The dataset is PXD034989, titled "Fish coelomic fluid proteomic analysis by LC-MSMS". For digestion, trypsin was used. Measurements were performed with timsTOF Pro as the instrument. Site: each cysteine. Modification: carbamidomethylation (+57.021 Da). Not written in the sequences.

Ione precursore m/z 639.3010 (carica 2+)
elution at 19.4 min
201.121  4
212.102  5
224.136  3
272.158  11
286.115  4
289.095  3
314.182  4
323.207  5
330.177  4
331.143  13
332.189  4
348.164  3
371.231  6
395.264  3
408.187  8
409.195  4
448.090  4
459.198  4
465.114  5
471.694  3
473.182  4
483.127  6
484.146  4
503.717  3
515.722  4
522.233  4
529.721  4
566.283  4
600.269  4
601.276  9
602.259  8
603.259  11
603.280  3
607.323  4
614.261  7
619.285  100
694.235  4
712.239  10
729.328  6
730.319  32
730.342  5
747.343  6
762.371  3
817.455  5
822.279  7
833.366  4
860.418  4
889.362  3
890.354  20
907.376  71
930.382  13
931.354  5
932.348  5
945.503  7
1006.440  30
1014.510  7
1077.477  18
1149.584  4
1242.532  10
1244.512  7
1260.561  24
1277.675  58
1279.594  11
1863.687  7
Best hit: SLAVCQPNTCK
Probability correct: 0.99
Modified residues: only the fixed ones | Molecular formula: C51H88N16O18S2 | Theoretical neutral mass: 1276.5904 Da | Precursor error: -2.3 ppm | Matched intensity: 56% | Cleavages seen: 7 of 10 | From protein: trypsin (habp2, A0A674DU05) | Location: 156-166 | Measured neutral mass: 1276.587 Da | Order not fixed by the main ion series: S1-L2, T9-K11
Marked peaks: y3 = 408.187; y4 = 522.233; y5 = 619.285; y6 = 747.343; y7 = 907.376; y8 = 1006.440; y8^2+ = 503.717; y9 = 1077.477; b2 = 201.121; b3 = 272.158; b4 = 371.231; y5-18 = 601.276; y5-17 = 602.259; y6-18 = 729.328; y6-17 = 730.319; y7-18 = 889.362; y7-17 = 890.354; internal-PN = 212.102; internal-CQ = 289.095; internal-AVC = 331.143; internal-AVCQ = 459.198; internal-PNTC = 473.182